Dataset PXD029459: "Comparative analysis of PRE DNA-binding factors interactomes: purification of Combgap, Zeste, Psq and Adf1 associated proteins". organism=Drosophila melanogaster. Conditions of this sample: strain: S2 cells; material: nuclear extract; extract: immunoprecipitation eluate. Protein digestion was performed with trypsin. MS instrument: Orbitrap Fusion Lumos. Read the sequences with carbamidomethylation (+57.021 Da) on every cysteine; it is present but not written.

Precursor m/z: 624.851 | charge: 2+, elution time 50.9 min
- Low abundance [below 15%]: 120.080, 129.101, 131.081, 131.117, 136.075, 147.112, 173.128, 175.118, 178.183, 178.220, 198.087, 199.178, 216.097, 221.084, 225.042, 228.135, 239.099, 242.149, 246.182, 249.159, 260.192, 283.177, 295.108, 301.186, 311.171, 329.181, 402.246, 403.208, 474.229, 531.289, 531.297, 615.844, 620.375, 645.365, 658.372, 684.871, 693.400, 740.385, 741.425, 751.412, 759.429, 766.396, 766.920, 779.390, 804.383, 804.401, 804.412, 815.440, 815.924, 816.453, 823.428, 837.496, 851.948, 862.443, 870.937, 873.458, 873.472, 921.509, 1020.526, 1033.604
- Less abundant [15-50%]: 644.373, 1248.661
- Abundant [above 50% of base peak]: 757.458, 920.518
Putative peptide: GASIYIIEQVR, 99%
Chemical formula: C56H93N15O17
Observed mass: 1247.687 Da
Order not shown by the fragments: G1-S3, Q9-V10
Peak annotations:
Imm-Y	136.075
y1	175.118
b3-H2O	198.087
b3	216.097
int(QV)	228.135
a4	301.186
b4-H2O	311.171
b4	329.181
y3	402.246
b5-H2O	474.229
y4	531.289
p-H2O 2+	615.844
y5	644.373
y6	757.458
y7	920.518
y8	1033.604